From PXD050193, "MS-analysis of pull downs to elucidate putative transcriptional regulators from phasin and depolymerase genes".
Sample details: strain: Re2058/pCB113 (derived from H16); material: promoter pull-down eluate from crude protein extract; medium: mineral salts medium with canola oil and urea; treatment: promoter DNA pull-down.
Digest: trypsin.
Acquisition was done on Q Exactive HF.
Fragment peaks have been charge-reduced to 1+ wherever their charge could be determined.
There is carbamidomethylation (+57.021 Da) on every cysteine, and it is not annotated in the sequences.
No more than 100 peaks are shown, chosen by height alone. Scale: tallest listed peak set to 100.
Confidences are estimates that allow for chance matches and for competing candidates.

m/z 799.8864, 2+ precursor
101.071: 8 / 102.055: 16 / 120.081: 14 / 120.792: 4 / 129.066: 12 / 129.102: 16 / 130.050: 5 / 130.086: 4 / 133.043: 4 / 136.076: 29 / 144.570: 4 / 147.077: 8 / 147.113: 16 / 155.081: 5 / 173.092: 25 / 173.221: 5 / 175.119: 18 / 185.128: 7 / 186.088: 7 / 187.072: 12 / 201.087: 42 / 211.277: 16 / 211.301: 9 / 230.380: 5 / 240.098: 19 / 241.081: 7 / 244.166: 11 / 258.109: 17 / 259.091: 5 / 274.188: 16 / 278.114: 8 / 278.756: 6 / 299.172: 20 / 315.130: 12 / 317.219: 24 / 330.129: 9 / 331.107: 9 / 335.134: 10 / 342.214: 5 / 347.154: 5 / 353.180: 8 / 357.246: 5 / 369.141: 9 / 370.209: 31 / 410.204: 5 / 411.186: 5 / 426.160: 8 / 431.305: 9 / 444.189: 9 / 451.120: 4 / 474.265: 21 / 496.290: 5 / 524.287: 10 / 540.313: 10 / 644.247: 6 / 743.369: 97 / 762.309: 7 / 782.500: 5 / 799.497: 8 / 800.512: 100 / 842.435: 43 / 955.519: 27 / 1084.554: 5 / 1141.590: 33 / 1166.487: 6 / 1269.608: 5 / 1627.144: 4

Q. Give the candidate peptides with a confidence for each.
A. AEEQGEIVPGDAEVR [very high, 99%]

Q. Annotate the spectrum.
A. immonium Q 101.071, immonium E 102.055, int. PG 155.081, a2 173.092, y1 175.119, int. QG 186.088, int. GE 187.072, b2 201.087, int. EQ-H2O 240.098, int. EE-H2O 241.081, int. EQ 258.109, int. EE 259.091, y2 274.188, int. EQG 315.130, b3 330.129, y4 474.265, b6 644.247, y7 743.369, y8 842.435, y9 955.519, y10 1084.554, y11 1141.590

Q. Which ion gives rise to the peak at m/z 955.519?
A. m/z 955.519 is labelled y9, which refers to the last 9 residues (IVPGDAEVR), charge 1+.

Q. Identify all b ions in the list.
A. b2, b3 and b6.

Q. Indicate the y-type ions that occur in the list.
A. y1, y2, y4, y7, y8, y9, y10 and y11.

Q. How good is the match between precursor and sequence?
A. The error is -0.1 ppm relative to the theoretical m/z of 799.8865.